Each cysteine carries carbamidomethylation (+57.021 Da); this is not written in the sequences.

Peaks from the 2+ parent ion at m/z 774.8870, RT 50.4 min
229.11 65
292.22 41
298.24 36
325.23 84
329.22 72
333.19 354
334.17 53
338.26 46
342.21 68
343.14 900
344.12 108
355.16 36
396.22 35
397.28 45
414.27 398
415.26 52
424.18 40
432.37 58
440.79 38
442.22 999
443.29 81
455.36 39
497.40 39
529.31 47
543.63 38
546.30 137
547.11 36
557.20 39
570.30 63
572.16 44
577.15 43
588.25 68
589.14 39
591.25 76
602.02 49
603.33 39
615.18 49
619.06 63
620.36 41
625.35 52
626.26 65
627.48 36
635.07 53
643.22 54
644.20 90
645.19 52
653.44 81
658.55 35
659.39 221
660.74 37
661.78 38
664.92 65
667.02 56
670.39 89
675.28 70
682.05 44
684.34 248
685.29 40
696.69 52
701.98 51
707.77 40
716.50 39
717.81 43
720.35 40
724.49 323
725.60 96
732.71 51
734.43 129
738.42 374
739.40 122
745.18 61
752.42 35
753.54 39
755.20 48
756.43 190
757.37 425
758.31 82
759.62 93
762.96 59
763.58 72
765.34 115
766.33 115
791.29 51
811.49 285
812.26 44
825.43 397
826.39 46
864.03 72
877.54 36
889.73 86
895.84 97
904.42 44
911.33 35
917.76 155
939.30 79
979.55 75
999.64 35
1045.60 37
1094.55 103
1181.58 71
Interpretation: LRLNQVSPADSGEY - 0.99
PTMs: none
Chemical formula: C66H105N19O24
Calculated mass: 1547.7580 Da
Mass error: +0.9 ppm
Intensity explained: 23%
Cleavages seen: 8 of 13
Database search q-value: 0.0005
Protein's organism: Homo sapiens
Neutral mass: 1547.759 Da
Order not shown by the fragments: L1-N4, P8-A9, G12-E13
Fragment matches:
* 455.36 = y4
* 570.30 = y5
* 738.42 = y7
* 825.43 = y8
* 497.40 = b4
* 625.35 = b5
* 724.49 = b6
* 811.49 = b7
* 979.55 = b9
* 1094.55 = b10
* 1181.58 = b11
* 684.34 = b13++
* 720.35 = y7-H2O
* 725.60 = b6 M+1
* 739.40 = y7 M+1
* 826.39 = y8 M+1

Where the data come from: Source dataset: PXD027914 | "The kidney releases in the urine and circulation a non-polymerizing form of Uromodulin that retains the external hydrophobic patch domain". Biological source: Homo sapiens. Conditions of this sample: method: Orbitrap Fusion Lumos, chymotrypsin digest, CID. Protease: chymotrypsin. Fragmentation method: CID. Fragments were measured at unit resolution, so match them within 0.5 m/z.